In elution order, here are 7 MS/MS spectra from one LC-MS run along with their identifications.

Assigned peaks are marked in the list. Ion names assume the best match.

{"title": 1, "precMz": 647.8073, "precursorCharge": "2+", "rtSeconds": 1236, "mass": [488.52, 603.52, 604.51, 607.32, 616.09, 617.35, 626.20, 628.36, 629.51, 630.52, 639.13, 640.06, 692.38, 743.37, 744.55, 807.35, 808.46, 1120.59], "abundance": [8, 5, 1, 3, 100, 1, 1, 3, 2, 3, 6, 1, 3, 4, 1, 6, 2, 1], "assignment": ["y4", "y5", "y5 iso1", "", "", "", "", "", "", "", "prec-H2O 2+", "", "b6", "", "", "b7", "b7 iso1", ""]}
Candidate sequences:
1. RM(+15.99)GESDDSLIR, 90%
Precursor mass error: +1.3 ppm
Matched intensity: 20%
Bonds covered: 2 of 10
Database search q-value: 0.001
Residues whose order the peaks leave open: R1-D6, S8-R11

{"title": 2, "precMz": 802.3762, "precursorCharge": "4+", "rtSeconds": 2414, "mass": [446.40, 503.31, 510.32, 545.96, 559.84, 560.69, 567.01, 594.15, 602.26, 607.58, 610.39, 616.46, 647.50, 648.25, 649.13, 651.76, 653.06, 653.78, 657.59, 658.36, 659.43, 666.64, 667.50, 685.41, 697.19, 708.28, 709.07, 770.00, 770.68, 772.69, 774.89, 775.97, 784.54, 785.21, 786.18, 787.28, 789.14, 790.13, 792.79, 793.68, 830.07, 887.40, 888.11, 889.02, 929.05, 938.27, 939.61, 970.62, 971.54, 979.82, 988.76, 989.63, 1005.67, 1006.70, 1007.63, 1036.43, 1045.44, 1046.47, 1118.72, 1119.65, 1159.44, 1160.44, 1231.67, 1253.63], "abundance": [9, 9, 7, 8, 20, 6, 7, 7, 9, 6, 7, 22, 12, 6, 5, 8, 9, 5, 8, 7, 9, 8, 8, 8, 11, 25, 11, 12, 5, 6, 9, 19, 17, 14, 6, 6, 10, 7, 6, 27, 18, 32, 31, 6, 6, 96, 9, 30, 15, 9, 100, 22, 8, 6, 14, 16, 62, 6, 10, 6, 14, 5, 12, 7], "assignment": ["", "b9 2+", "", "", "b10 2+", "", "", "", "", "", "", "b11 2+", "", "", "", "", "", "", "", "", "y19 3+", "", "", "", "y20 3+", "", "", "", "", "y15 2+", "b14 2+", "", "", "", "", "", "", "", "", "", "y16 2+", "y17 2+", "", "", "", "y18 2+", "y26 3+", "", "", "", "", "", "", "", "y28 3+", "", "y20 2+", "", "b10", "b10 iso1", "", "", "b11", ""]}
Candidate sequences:
1. VSGM(+15.99)TVREEIITTDDEDTANTNSVSGSHPK, 90%
Precursor mass error: +2.4 ppm
Matched intensity: 37%
Bonds covered: 9 of 29
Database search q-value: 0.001
Source protein: Apextrin C-terminal domain-containing protein (CGI_10002913, K1Q5H3)
Residues whose order the peaks leave open: V1-S2, G3-M4, T5-E9, E16-K30

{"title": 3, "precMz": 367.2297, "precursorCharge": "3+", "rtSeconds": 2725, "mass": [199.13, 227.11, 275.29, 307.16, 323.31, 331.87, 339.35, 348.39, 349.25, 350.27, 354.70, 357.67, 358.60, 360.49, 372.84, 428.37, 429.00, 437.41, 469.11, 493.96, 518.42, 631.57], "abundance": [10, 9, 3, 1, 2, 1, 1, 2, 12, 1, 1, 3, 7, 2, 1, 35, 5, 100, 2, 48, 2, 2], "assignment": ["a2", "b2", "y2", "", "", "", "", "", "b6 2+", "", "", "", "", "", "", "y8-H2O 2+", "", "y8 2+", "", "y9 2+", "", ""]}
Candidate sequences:
1. ILELIDAGKK, 99%
Precursor mass error: +2.2 ppm
Matched intensity: 87%
Bonds covered: 4 of 9
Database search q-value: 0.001
Residues whose order the peaks leave open: E3-D6, A7-G8

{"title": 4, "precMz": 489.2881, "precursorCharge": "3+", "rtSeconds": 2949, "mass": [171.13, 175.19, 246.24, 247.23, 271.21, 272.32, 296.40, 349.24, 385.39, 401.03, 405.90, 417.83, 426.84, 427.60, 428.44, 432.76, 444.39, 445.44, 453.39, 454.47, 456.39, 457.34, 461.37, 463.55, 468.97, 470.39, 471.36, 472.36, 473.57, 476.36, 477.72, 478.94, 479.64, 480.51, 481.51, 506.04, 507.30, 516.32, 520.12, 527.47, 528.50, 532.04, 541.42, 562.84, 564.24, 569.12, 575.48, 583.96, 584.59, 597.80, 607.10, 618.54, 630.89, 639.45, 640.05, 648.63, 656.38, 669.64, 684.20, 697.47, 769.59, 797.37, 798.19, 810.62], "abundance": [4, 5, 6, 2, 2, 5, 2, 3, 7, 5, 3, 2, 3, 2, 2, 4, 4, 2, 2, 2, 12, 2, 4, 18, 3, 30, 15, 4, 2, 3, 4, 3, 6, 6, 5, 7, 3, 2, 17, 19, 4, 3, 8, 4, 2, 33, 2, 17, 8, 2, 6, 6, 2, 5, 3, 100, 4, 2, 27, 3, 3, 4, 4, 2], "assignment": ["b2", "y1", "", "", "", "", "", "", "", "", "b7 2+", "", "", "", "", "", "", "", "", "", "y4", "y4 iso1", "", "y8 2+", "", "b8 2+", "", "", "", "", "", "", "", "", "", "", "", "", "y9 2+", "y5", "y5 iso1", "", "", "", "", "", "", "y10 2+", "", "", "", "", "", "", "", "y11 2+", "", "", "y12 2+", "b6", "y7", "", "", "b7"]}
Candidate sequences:
1. VAEQLRLEAAIPR, 99%
Precursor mass error: +0.8 ppm
Matched intensity: 54%
Bonds covered: 10 of 12
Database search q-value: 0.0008
Source protein: Guanine nucleotide-binding protein subunit gamma (CGI_10015431, K1QCN7)
Residues whose order the peaks leave open: A10-P12

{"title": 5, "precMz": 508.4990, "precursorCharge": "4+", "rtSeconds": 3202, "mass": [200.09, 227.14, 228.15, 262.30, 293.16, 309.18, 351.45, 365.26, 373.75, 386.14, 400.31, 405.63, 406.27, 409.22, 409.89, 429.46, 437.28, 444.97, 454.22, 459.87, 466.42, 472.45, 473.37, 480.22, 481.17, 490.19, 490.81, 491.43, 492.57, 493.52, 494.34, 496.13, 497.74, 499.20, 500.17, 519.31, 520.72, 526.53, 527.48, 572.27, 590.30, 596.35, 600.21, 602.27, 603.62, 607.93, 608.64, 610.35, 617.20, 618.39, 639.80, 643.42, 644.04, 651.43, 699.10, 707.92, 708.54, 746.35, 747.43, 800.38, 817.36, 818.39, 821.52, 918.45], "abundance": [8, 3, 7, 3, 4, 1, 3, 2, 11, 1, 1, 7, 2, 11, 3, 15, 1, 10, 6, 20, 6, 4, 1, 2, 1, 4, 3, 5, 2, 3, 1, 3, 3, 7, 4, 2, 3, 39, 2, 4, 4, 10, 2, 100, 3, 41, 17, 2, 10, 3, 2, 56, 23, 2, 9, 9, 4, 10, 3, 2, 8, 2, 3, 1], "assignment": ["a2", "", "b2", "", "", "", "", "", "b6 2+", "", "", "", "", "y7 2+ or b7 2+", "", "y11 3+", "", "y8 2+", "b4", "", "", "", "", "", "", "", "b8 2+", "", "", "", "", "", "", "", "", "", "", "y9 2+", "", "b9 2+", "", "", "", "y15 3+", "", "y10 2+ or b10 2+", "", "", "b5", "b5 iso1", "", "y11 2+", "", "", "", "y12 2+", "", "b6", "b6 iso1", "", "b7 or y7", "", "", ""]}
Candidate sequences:
1. NLPEYEAYYAGLNEEKK, 99%
Precursor mass error: +1.8 ppm
Matched intensity: 65%
Bonds covered: 6 of 16
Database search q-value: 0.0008
Residues whose order the peaks leave open: N1-L2, P3-E4, A7-Y8, A10-K17

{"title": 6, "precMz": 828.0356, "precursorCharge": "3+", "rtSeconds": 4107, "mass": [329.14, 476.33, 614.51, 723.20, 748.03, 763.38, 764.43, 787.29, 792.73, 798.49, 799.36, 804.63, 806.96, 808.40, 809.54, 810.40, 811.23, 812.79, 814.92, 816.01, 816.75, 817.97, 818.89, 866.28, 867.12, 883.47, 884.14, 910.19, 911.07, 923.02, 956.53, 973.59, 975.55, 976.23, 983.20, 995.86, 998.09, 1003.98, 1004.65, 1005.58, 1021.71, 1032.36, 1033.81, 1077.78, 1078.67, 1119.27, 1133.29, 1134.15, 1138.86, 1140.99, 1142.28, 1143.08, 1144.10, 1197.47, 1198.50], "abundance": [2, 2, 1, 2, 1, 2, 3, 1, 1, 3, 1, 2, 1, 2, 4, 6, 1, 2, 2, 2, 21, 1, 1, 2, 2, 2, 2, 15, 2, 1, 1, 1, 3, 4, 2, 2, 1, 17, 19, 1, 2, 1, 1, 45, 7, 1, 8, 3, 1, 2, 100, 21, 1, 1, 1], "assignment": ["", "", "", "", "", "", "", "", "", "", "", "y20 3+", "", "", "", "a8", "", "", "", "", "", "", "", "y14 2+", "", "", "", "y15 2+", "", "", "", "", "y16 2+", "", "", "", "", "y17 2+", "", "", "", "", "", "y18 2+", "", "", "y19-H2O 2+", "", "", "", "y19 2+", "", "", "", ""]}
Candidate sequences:
1. AQEFGMSSAEFWDQETSKFEK, 90%
Precursor mass error: +2.2 ppm
Matched intensity: 59%
Bonds covered: 7 of 20
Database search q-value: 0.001
Residues whose order the peaks leave open: S8-K21

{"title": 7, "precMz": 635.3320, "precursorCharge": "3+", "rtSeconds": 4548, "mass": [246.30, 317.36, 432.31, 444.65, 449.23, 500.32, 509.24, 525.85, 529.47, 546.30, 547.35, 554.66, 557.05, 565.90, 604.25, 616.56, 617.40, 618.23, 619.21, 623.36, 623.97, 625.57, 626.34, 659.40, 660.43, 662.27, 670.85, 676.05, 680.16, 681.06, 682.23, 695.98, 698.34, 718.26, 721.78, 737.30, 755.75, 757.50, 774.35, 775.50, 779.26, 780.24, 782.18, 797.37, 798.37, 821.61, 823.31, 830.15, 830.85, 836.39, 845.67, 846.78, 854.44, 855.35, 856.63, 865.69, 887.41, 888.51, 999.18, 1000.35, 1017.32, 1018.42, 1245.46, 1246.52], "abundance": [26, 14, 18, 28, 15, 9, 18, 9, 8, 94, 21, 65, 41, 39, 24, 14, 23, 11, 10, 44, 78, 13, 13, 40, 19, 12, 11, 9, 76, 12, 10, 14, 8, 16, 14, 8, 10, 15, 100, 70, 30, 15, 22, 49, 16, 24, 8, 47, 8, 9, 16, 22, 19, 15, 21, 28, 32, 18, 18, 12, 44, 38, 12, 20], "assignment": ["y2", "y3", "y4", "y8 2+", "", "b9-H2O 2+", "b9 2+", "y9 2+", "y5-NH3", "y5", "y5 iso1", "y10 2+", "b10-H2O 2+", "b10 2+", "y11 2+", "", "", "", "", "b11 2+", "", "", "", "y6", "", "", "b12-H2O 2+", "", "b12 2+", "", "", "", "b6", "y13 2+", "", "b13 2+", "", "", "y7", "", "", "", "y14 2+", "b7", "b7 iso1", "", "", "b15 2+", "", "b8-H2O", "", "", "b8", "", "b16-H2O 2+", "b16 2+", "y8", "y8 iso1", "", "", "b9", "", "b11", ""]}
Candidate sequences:
1. EIVQDLVGYLDINDAAR, 99%
Precursor mass error: +2.9 ppm
Matched intensity: 64%
Bonds covered: 13 of 16
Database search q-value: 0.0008
Residues whose order the peaks leave open: E1-V3, D5-L6

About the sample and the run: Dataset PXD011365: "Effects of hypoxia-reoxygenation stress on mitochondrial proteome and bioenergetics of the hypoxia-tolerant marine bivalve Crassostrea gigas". The sample was obtained from Magallana gigas. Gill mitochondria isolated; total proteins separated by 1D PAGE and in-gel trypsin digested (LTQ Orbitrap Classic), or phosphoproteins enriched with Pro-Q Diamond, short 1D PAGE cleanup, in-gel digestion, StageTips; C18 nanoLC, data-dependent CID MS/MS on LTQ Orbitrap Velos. Recorded for this sample: material: gill mitochondria. Digestion of the proteins employed trypsin. Spectra were acquired by CID fragmentation. Fragments were measured at unit resolution, so match them within 0.5 m/z.